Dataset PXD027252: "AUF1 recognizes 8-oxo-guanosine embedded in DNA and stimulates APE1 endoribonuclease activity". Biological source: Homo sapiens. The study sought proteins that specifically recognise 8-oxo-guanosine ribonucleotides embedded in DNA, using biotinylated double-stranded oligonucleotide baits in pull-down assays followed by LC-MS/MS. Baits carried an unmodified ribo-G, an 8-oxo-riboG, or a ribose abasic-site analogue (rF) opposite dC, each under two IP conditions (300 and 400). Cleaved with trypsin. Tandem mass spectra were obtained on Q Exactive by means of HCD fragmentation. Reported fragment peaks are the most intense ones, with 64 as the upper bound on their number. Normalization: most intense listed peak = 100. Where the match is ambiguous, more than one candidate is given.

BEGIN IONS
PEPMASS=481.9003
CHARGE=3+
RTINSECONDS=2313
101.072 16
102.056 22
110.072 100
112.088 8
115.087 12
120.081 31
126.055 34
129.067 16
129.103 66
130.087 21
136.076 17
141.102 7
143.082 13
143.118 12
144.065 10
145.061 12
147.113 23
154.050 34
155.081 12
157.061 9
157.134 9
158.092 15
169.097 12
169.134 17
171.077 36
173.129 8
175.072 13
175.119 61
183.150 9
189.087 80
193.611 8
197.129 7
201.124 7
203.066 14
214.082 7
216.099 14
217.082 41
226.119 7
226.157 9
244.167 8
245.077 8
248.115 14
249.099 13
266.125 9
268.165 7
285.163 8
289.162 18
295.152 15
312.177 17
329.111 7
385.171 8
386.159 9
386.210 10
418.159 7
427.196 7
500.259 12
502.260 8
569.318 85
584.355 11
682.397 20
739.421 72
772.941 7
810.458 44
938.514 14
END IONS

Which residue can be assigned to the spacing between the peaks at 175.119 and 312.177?
Gap of 137.058 observed, consistent with residue mass 137.059 for histidine (H).

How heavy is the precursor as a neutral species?
Neutral mass: 1442.679 Da; formula: (m/z − 1.00728) × 3.

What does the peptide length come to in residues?
15 residues.

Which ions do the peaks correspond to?
175.119: y1; 312.177: y2; 569.318: y5; 285.163: y5++; 682.397: y6; 739.421: y7; 810.458: y8; 938.514: y10; 217.082: b2; 158.092: y1-NH3; 295.152: y2-NH3; 189.087: a2; 101.072: int(GA-CO); 115.087: int(AA-CO); 129.067: int(GA); 143.082: int(AA); 145.061: int(SG); 157.061: int(SS-H2O); 173.129: int(LS-CO); 175.072: int(SS); 201.124: int(LS); 203.066: int(DS); 216.099: int(SGA); 245.077: int(ED); 102.056: E immonium; 110.072: H immonium; 112.088: R-NH3 immonium

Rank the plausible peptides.
SEDSSGAAGLSGLHR 0.99

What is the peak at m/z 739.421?
That peak, m/z 739.421, is y7: the last 7 residues (GLSGLHR), charge 1+.